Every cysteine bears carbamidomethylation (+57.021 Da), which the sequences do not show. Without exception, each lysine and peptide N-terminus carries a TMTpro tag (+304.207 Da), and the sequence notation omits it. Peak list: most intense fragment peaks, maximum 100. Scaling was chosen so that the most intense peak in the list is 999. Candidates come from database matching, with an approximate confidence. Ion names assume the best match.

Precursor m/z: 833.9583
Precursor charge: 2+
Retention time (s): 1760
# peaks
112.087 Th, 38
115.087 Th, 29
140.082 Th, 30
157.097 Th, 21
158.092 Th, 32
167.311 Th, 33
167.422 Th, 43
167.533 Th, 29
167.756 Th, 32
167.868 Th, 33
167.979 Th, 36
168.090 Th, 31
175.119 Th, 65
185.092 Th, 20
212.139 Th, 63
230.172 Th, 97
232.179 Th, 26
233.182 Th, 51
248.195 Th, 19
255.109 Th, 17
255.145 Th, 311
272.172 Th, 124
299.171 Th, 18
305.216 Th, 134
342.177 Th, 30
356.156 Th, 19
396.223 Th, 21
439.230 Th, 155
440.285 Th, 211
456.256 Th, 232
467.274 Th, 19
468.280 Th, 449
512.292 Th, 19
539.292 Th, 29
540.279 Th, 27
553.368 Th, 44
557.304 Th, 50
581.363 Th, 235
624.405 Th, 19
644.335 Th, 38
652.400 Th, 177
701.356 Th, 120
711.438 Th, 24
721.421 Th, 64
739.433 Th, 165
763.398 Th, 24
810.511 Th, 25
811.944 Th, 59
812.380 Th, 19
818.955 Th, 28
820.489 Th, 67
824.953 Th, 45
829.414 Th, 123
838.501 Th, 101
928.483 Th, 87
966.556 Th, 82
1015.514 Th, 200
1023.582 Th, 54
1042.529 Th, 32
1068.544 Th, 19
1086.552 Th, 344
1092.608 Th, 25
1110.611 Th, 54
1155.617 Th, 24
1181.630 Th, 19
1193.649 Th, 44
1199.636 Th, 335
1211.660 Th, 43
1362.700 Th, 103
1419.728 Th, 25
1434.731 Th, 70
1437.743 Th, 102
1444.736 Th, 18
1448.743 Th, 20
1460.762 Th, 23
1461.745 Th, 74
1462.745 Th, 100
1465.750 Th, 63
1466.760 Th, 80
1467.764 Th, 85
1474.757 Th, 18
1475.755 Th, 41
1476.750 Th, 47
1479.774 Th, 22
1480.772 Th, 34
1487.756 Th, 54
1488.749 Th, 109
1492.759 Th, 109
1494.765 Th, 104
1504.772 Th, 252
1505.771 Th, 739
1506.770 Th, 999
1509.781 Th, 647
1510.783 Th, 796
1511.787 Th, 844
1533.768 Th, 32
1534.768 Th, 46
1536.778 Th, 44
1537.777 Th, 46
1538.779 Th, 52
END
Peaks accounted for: 112.087 -> Imm-R-NH3, 158.092 -> y1-NH3+, 175.119 -> y1+, 255.145 -> y2-NH3+, 272.172 -> y2+, 305.216 -> whole tag, 342.177 -> y3-NH3+, 439.230 -> y4-NH3+, 440.285 -> a1+, 456.256 -> y4+, 468.280 -> b1+, 539.292 -> y5-H2O+, 540.279 -> y5-NH3+, 553.368 -> a2+, 557.304 -> y5+, 581.363 -> b2+, 624.405 -> a3+, 644.335 -> y6+, 652.400 -> b3+, 701.356 -> y7+, 711.438 -> a4+, 721.421 -> b4-H2O+, 739.433 -> b4+, 820.489 -> b5-H2O+, 824.953 -> parent-H2O++, 829.414 -> y8+, 838.501 -> b5+, 928.483 -> y9+, 966.556 -> b6+, 1015.514 -> y10+, 1023.582 -> b7+, 1068.544 -> y11-H2O+, 1086.552 -> y11+, 1092.608 -> b8-H2O+, 1110.611 -> b8+, 1181.630 -> y12-H2O+, 1193.649 -> b9-H2O+, 1199.636 -> y12+, 1211.660 -> b9+, 1475.755 -> b12-NH3+, 1476.750 -> b12-NH3+ M+1
Shortlist:
  YIASVQGSTPSPR, probability 99%
Modified residues: only the fixed ones
Calculated monoisotopic mass: 1665.9011 Da
Precursor mass error: +0.6 ppm
Backbone bonds with an ion: 11 of 12
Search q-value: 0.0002
Protein's organism: Homo sapiens
Measured neutral mass: 1665.902 Da

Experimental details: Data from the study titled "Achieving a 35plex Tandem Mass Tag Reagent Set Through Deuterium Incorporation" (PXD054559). This one is from Homo sapiens. Sample conditions: material: cells. The proteins had been digested by trypsin. The fragments were produced by HCD.